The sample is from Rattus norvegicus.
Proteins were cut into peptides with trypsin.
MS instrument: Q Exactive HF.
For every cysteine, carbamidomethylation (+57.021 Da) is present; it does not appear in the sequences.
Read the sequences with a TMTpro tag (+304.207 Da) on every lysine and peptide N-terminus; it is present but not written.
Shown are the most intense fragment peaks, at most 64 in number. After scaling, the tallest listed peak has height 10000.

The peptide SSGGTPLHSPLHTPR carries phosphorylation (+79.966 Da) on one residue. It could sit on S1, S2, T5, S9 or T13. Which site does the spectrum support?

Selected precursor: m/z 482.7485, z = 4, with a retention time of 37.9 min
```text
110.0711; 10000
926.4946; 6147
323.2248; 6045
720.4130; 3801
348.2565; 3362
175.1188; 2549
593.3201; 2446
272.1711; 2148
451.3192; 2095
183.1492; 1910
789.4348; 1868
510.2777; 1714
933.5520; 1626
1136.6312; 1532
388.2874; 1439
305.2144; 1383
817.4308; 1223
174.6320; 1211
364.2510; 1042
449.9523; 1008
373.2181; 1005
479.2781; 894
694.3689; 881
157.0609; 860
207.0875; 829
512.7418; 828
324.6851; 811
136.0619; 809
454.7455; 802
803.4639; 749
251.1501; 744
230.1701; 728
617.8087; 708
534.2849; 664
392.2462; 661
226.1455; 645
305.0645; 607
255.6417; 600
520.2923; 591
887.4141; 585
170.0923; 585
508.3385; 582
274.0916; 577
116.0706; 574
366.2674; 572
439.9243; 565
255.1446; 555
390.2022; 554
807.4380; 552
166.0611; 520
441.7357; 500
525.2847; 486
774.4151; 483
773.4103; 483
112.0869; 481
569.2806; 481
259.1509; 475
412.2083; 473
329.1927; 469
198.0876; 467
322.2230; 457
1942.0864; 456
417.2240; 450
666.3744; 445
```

The modification resides on S9; written in full, SSGGTPLHS(+79.97)PLHTPR. Fits S9, not T5: y8²⁺ at 512.7418, y10²⁺ at 617.8087 and b5 at 694.3689. There is a fit between y3 at 373.2181, y4 at 510.2777 and y6 at 720.4130 and S9, and none between y3 at 373.2181, y4 at 510.2777 and y6 at 720.4130 and T13. Take b2 at 479.2781, b4 at 593.3201 and b5 at 694.3689: this evidence fits S9 and not S2.

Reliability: almost certain
Peak assignments:
- Imm-H, 110.0711
- Imm-R-NH3, 112.0869
- y1, 175.1188
- LH internal, 251.1501
- y2-NH3, 255.1446
- y4²⁺, 255.6417
- y2, 272.1711
- HS(+79.97) internal, 305.0645
- intact tag, 305.2144
- a1, 364.2510
- y3, 373.2181
- b1, 392.2462
- y10³⁺, 412.2083
- b2, 479.2781
- y4, 510.2777
- y8²⁺, 512.7418
- y9-H3PO4²⁺, 520.2923
- y9²⁺, 569.2806
- b4, 593.3201
- y10²⁺, 617.8087
- a5, 666.3744
- b5, 694.3689
- y6, 720.4130
- b6-H2O, 773.4103
- b6-H2O M+1, 774.4151
- y7-H3PO4, 789.4348
- y7, 887.4141
- y8-H3PO4, 926.4946
- y10-H3PO4, 1136.6312